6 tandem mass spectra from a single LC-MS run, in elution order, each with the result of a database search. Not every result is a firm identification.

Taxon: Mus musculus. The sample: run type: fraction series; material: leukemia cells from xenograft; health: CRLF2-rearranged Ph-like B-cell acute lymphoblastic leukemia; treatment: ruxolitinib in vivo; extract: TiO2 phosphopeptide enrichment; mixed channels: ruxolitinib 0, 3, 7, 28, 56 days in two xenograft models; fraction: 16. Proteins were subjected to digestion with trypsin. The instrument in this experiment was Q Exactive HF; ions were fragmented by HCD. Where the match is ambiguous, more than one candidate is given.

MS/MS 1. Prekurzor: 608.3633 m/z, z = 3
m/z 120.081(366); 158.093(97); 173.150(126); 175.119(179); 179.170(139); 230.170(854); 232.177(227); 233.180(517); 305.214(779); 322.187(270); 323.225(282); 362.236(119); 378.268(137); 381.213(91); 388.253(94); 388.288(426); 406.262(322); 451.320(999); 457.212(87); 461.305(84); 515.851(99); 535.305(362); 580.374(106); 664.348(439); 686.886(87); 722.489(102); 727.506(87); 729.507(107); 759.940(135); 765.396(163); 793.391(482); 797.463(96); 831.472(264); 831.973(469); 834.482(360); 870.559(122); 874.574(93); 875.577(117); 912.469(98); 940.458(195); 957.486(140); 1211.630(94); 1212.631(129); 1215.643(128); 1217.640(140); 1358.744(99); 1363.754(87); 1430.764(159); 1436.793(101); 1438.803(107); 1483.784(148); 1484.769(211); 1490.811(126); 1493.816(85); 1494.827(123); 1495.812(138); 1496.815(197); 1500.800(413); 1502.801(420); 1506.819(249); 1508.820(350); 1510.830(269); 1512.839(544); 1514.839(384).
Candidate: (tmtpro)-TEEEFK(tmtpro)K(tmtpro) (99%)
Mods: a TMTpro tag on the N-terminus, a TMTpro tag on K6 and a TMTpro tag on K7
Calculated mass: 1822.0658 Da
Error: +1.2 ppm
Organism: Mus musculus
Residues whose order the peaks leave open: none
Explained peaks:
m/z 120.081(366) F immonium; 158.093(97) ?; 173.150(126) ?; 175.119(179) ?; 179.170(139) ?; 230.170(854) ?; 232.177(227) ?; 233.180(517) ?; 305.214(779) intact tag; 322.187(270) ?; 323.225(282) ?; 362.236(119) ?; 378.268(137) a1; 381.213(91) ?; 388.253(94) ?; 388.288(426) ?; 406.262(322) b1; 451.320(999) y1; 457.212(87) ?; 461.305(84) ?; 515.851(99) y3 2+; 535.305(362) b2; 580.374(106) y4 2+; 664.348(439) b3; 686.886(87) b6 2+; 722.489(102) ?; 727.506(87) ?; 729.507(107) ?; 759.940(135) ?; 765.396(163) a4; 793.391(482) b4; 797.463(96) ?; 831.472(264) ?; 831.973(469) ?; 834.482(360) ?; 870.559(122) ?; 874.574(93) ?; 875.577(117) ?; 912.469(98) a5; 940.458(195) b5; 957.486(140) ?; 1211.630(94) ?; 1212.631(129) ?; 1215.643(128) ?; 1217.640(140) ?; 1358.744(99) ?; 1363.754(87) ?; 1430.764(159) ?; 1436.793(101) ?; 1438.803(107) ?; 1483.784(148) ?; 1484.769(211) ?; 1490.811(126) ?; 1493.816(85) ?; 1494.827(123) ?; 1495.812(138) ?; 1496.815(197) ?; 1500.800(413) ?; 1502.801(420) ?; 1506.819(249) ?; 1508.820(350) ?; 1510.830(269) ?; 1512.839(544) ?; 1514.839(384) ?.

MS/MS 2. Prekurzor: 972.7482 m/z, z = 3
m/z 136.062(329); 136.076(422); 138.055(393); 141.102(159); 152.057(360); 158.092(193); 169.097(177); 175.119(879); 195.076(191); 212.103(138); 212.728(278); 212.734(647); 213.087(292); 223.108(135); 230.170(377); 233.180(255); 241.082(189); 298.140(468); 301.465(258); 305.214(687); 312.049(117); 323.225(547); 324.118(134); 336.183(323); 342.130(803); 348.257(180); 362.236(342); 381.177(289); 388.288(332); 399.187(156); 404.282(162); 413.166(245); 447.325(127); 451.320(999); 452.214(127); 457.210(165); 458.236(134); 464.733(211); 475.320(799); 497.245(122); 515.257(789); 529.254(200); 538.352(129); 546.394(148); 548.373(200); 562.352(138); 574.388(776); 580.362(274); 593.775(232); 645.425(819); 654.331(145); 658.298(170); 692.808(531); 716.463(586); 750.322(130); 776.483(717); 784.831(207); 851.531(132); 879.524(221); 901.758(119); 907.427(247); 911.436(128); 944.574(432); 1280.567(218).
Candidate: (tmtpro)-GLVAAYS(ph)GESDS(ph)EEEQERGGPER (75%) / (tmtpro)-GLVAAYSGES(ph)DS(ph)EEEQERGGPER (20%)
Organism: Mus musculus
Explained peaks, taking the likeliest candidate:
m/z 136.062(329) ?; 136.076(422) Y immonium; 138.055(393) ?; 141.102(159) ?; 152.057(360) ?; 158.092(193) y1-NH3; 169.097(177) ?; 175.119(879) y1; 195.076(191) ?; 212.103(138) int GGP; 212.728(278) ?; 212.734(647) ?; 213.087(292) ?; 223.108(135) ?; 230.170(377) ?; 233.180(255) ?; 241.082(189) ?; 298.140(468) ?; 301.465(258) ?; 305.214(687) intact tag; 312.049(117) ?; 323.225(547) ?; 324.118(134) ?; 336.183(323) y6 2+; 342.130(803) ?; 348.257(180) ?; 362.236(342) b1; 381.177(289) ?; 388.288(332) ?; 399.187(156) ?; 404.282(162) ?; 413.166(245) ?; 447.325(127) a2; 451.320(999) ?; 452.214(127) ?; 457.210(165) ?; 458.236(134) y4; 464.733(211) y8 2+; 475.320(799) b2; 497.245(122) y5-H2O; 515.257(789) y5; 529.254(200) y9 2+; 538.352(129) ?; 546.394(148) a3; 548.373(200) ?; 562.352(138) ?; 574.388(776) b3; 580.362(274) ?; 593.775(232) y10 2+; 645.425(819) b4; 654.331(145) y6-NH3; 658.298(170) y11 2+; 692.808(531) y12-H3PO4 2+; 716.463(586) b5; 750.322(130) y13-H3PO4 2+; 776.483(717) ?; 784.831(207) ?; 851.531(132) a6; 879.524(221) b6; 901.758(119) ?; 907.427(247) ?; 911.436(128) y8-NH3; 944.574(432) ?; 1280.567(218) ?.

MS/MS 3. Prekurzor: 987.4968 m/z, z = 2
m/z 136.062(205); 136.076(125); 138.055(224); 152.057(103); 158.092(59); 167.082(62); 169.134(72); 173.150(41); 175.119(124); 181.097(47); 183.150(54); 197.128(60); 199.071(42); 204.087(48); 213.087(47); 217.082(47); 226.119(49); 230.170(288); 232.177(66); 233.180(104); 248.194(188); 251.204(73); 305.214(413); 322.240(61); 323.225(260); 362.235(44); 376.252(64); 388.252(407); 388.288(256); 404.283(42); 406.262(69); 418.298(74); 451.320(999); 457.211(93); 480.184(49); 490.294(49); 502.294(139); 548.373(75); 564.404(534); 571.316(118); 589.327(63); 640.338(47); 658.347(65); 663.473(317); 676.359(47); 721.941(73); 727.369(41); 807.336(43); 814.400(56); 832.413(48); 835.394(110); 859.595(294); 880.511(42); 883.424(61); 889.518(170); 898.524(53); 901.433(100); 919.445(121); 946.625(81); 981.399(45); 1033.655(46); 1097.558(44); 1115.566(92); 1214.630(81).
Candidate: (tmtpro)-TNS(ph)SS(ph)SSPVVLK(tmtpro) (40%) / (tmtpro)-T(ph)NSSS(ph)SSPVVLK(tmtpro) (30%) / (tmtpro)-TNSS(ph)S(ph)SSPVVLK(tmtpro) (10%) / something else (20%)
Organism: Mus musculus
Explained peaks, taking the likeliest candidate:
m/z 136.062(205) ?; 136.076(125) ?; 138.055(224) ?; 152.057(103) ?; 158.092(59) ?; 167.082(62) ?; 169.134(72) ?; 173.150(41) ?; 175.119(124) ?; 181.097(47) ?; 183.150(54) ?; 197.128(60) ?; 199.071(42) ?; 204.087(48) ?; 213.087(47) ?; 217.082(47) ?; 226.119(49) ?; 230.170(288) ?; 232.177(66) ?; 233.180(104) ?; 248.194(188) ?; 251.204(73) ?; 305.214(413) intact tag; 322.240(61) ?; 323.225(260) ?; 362.235(44) ?; 376.252(64) ?; 388.252(407) ?; 388.288(256) ?; 404.283(42) ?; 406.262(69) b1; 418.298(74) ?; 451.320(999) y1; 457.211(93) ?; 480.184(49) ?; 490.294(49) ?; 502.294(139) b2-H2O; 548.373(75) ?; 564.404(534) y2; 571.316(118) ?; 589.327(63) b3-H3PO4; 640.338(47) ?; 658.347(65) ?; 663.473(317) y3; 676.359(47) b4-H3PO4; 721.941(73) ?; 727.369(41) ?; 807.336(43) ?; 814.400(56) ?; 832.413(48) ?; 835.394(110) ?; 859.595(294) y5; 880.511(42) ?; 883.424(61) ?; 889.518(170) ?; 898.524(53) ?; 901.433(100) ?; 919.445(121) ?; 946.625(81) y6; 981.399(45) ?; 1033.655(46) y7; 1097.558(44) ?; 1115.566(92) ?; 1214.630(81) ?.

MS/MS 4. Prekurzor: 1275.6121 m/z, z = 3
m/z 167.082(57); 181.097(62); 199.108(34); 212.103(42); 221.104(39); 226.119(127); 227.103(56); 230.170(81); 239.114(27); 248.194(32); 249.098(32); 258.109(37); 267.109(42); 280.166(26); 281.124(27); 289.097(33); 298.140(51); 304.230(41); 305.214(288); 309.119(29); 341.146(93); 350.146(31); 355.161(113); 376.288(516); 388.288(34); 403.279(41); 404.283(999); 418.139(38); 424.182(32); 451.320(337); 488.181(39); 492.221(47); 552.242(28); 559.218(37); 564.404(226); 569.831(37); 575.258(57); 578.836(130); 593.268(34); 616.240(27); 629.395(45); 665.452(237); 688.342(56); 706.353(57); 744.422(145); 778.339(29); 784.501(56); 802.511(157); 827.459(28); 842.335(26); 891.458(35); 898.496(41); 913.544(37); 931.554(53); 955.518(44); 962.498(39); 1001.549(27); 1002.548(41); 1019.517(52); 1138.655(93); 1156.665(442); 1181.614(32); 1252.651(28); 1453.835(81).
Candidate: (tmtpro)-VPQDM(ox)AGPEALS(ph)PNM(ox)C(cam)QEPTVPQEHTLK(tmtpro) (90%)
Mods: a TMTpro tag on the N-terminus, oxidation on M5, phosphorylation on S12, oxidation on M15, carbamidomethylation on C16 and a TMTpro tag on K28
Calculated mass: 3823.8117 Da
Error: +0.7 ppm
Organism: Mus musculus
Residues whose order the peaks leave open: P2-Q3, P8-E18, P19-V21, P22-Q23
Explained peaks:
m/z 167.082(57) ?; 181.097(62) int PT-H2O; 199.108(34) int PT; 212.103(42) int PN; 221.104(39) int HT-H2O; 226.119(127) int PQ; 227.103(56) int PE; 230.170(81) ?; 239.114(27) int HT; 248.194(32) ?; 249.098(32) int EH-H2O; 258.109(37) int QE; 267.109(42) int EH; 280.166(26) ?; 281.124(27) ?; 289.097(33) int C(cam)Q; 298.140(51) int PEA; 304.230(41) ?; 305.214(288) intact tag; 309.119(29) ?; 341.146(93) int PQD; 350.146(31) ?; 355.161(113) int QEP; 376.288(516) a1; 388.288(34) ?; 403.279(41) ?; 404.283(999) b1; 418.139(38) int C(cam)QE; 424.182(32) ?; 451.320(337) y1; 488.181(39) int PQDM(ox); 492.221(47) int PQEH; 552.242(28) ?; 559.218(37) int PQDM(ox)A; 564.404(226) y2; 569.831(37) y7-H2O 2+; 575.258(57) ?; 578.836(130) y7 2+; 593.268(34) int PQEHT; 616.240(27) int PQDM(ox)AG; 629.395(45) b3; 665.452(237) y3; 688.342(56) ?; 706.353(57) int PQEHTL; 744.422(145) b4; 778.339(29) ?; 784.501(56) y4-H2O; 802.511(157) y4; 827.459(28) b5-CH4SO; 842.335(26) ?; 891.458(35) b5; 898.496(41) b6-CH4SO; 913.544(37) y5-H2O; 931.554(53) y5; 955.518(44) b7-CH4SO; 962.498(39) b6; 1001.549(27) ?; 1002.548(41) ?; 1019.517(52) b7; 1138.655(93) y7-H2O; 1156.665(442) y7; 1181.614(32) b9-CH4SO; 1252.651(28) b10-CH4SO; 1453.835(81) y10.

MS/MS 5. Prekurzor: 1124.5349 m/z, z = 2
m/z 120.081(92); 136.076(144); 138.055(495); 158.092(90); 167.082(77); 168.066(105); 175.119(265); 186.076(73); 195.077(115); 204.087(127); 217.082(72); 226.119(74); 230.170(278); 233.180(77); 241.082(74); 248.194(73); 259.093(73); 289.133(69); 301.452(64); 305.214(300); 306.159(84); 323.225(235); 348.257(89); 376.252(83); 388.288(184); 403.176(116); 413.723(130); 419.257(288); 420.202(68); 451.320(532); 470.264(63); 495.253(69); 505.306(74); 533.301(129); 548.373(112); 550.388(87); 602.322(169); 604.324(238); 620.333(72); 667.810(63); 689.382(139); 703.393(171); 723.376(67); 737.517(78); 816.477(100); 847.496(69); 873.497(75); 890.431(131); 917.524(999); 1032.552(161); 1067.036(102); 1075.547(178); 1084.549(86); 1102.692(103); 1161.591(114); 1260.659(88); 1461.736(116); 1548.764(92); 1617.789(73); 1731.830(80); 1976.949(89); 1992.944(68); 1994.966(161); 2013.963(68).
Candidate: (tmtpro)-NNS(ph)SSNVEDTIVALNMR (50%) / (tmtpro)-NNSS(ph)SNVEDTIVALNMR (45%)
Organism: Mus musculus
Explained peaks, taking the likeliest candidate:
m/z 120.081(92) ?; 136.076(144) ?; 138.055(495) ?; 158.092(90) y1-NH3; 167.082(77) ?; 168.066(105) ?; 175.119(265) y1; 186.076(73) ?; 195.077(115) ?; 204.087(127) ?; 217.082(72) int DT; 226.119(74) ?; 230.170(278) ?; 233.180(77) ?; 241.082(74) ?; 248.194(73) ?; 259.093(73) ?; 289.133(69) y2-NH3; 301.452(64) ?; 305.214(300) intact tag; 306.159(84) y2; 323.225(235) ?; 348.257(89) ?; 376.252(83) ?; 388.288(184) ?; 403.176(116) y3-NH3; 413.723(130) ?; 419.257(288) b1; 420.202(68) y3; 451.320(532) ?; 470.264(63) ?; 495.253(69) ?; 505.306(74) a2; 533.301(129) b2; 548.373(112) ?; 550.388(87) ?; 602.322(169) b3-H3PO4; 604.324(238) y5; 620.333(72) ?; 667.810(63) ?; 689.382(139) ?; 703.393(171) y6; 723.376(67) ?; 737.517(78) ?; 816.477(100) y7; 847.496(69) ?; 873.497(75) ?; 890.431(131) b6-H3PO4; 917.524(999) y8; 1032.552(161) y9; 1067.036(102) ?; 1075.547(178) parent-H3PO4 2+; 1084.549(86) ?; 1102.692(103) ?; 1161.591(114) y10; 1260.659(88) y11; 1461.736(116) y13; 1548.764(92) y14; 1617.789(73) ?; 1731.830(80) y16-H3PO4; 1976.949(89) ?; 1992.944(68) ?; 1994.966(161) ?; 2013.963(68) ?.

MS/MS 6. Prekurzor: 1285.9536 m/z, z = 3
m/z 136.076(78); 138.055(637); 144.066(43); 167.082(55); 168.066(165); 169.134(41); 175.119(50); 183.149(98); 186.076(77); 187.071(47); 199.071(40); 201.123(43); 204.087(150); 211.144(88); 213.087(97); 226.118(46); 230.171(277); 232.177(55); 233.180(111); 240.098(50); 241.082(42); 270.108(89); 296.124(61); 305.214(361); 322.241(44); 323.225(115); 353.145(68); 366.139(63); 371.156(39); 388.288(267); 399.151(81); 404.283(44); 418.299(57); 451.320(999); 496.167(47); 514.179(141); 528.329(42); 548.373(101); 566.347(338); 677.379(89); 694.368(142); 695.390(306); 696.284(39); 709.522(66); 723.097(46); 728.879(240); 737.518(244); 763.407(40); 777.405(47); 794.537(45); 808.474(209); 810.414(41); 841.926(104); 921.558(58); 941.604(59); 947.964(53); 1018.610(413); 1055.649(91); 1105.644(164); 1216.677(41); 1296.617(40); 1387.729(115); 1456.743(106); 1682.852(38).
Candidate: (tmtpro)-K(tmtpro)GFNGC(cam)DS(ph)PEPDGEDSLEQSPLLEDK(tmtpro) (99%)
Mods: a TMTpro tag on the N-terminus, a TMTpro tag on K1, carbamidomethylation on C6, phosphorylation on S8 and a TMTpro tag on K26
Calculated mass: 3854.8379 Da
Error: +0.3 ppm
Organism: Mus musculus
Residues whose order the peaks leave open: G5-D7, S8-Q19
Explained peaks:
m/z 136.076(78) ?; 138.055(637) ?; 144.066(43) ?; 167.082(55) ?; 168.066(165) ?; 169.134(41) ?; 175.119(50) ?; 183.149(98) int PL-CO; 186.076(77) ?; 187.071(47) int GE; 199.071(40) ?; 201.123(43) int SL; 204.087(150) ?; 211.144(88) int PL; 213.087(97) int PD; 226.118(46) ?; 230.171(277) ?; 232.177(55) ?; 233.180(111) ?; 240.098(50) ?; 241.082(42) ?; 270.108(89) int PDG; 296.124(61) ?; 305.214(361) intact tag; 322.241(44) ?; 323.225(115) ?; 353.145(68) ?; 366.139(63) ?; 371.156(39) ?; 388.288(267) ?; 399.151(81) int EPDG; 404.283(44) ?; 418.299(57) ?; 451.320(999) y1; 496.167(47) ?; 514.179(141) int PDGED; 528.329(42) b4 2+; 548.373(101) ?; 566.347(338) y2; 677.379(89) y3-H2O; 694.368(142) b7 2+; 695.390(306) y3; 696.284(39) ?; 709.522(66) a1; 723.097(46) ?; 728.879(240) b8-H3PO4 2+; 737.518(244) b1; 763.407(40) ?; 777.405(47) b9-H3PO4 2+; 794.537(45) b2; 808.474(209) y4; 810.414(41) ?; 841.926(104) b10-H3PO4 2+; 921.558(58) y5; 941.604(59) b3; 947.964(53) b12-H3PO4 2+; 1018.610(413) y6; 1055.649(91) b4; 1105.644(164) y7; 1216.677(41) y8-NH3; 1296.617(40) ?; 1387.729(115) b7; 1456.743(106) b8-H3PO4; 1682.852(38) b10-H3PO4.